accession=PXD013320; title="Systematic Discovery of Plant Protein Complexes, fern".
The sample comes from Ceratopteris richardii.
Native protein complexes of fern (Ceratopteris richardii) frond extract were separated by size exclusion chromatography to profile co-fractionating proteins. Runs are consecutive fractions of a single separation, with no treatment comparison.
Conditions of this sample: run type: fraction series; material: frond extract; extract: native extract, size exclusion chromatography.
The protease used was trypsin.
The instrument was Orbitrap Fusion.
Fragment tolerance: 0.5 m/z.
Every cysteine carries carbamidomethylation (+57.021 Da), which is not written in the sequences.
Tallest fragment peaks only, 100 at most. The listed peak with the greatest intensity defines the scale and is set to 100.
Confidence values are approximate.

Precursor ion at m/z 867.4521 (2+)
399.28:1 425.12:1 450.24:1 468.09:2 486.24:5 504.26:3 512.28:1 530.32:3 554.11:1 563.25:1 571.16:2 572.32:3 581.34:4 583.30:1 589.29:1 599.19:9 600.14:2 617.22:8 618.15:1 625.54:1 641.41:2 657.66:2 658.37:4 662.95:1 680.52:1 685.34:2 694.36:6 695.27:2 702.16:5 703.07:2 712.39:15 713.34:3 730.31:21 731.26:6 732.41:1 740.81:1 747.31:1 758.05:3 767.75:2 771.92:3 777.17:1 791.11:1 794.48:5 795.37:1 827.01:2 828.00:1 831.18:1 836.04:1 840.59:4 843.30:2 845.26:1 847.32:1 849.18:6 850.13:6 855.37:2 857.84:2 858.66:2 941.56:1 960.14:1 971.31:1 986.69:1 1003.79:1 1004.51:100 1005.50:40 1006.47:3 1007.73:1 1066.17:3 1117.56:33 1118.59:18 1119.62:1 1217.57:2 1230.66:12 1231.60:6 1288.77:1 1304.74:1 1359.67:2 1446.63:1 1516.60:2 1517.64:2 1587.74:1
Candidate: EASSEILPINYADIAK (very strong)
Modifications: none
Elemental formula: C77H124N18O27
Precursor mass error: +0.8 ppm
Explained intensity: 68%
Bonds covered: 3 of 15
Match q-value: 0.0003
From protein: pyruvate kinase (KP509_03G094800, A0A8T2V682)
Taxon: Ceratopteris richardii
Measured neutral mass: 1732.890 Da
Residues whose order the peaks leave open: E1-E5, P8-K16
Peak annotations:
486.24: b5-H2O
504.26: b5
599.19: b6-H2O
600.14: b6-H2O 13C
617.22: b6
618.15: b6 13C
712.39: b7-H2O
730.31: b7
731.26: b7 13C
1004.51: y9
1005.50: y9 13C
1117.56: y10
1118.59: y10 13C
1230.66: y11
1231.60: y11 13C